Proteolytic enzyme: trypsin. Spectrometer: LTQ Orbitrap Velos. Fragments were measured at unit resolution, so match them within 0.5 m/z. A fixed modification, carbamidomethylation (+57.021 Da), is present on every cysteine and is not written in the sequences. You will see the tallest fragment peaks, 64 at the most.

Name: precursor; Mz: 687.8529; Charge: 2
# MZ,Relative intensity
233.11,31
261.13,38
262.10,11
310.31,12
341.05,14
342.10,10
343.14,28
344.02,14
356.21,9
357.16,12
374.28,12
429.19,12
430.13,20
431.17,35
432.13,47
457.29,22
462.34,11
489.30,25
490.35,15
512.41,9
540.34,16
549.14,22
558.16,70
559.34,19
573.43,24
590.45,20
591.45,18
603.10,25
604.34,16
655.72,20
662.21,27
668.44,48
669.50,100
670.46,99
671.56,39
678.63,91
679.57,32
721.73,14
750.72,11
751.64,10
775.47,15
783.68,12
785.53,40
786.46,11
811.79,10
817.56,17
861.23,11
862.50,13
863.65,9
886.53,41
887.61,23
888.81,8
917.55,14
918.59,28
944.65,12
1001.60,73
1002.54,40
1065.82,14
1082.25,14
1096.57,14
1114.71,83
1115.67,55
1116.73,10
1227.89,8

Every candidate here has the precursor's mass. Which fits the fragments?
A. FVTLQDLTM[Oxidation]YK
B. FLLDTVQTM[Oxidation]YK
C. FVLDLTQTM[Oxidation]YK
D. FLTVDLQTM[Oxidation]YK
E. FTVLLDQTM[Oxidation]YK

B (FLLDTVQTM[Oxidation]YK). Series b and y, matched ions: 9 for A, 16 for B, 8 for C, 10 for D and 8 for E.

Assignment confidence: 99%
Assigned peaks: y2 = 310.31; y3 = 457.29; y6 = 785.53; y7 = 886.53; y8 = 1001.60; y9 = 1114.71; y10 = 1227.89; b2 = 261.13; b3 = 374.28; b4 = 489.30; b5 = 590.45; b7 = 817.56; b8 = 918.59; y4-18 = 540.34; y9-18 = 1096.57; b3-18 = 356.21; a2 = 233.11; y4 or y9^2 = 558.16; parent-18^2 = 678.63; y6+i = 786.46; y7+i = 887.61; y8+i = 1002.54; y9+i = 1115.67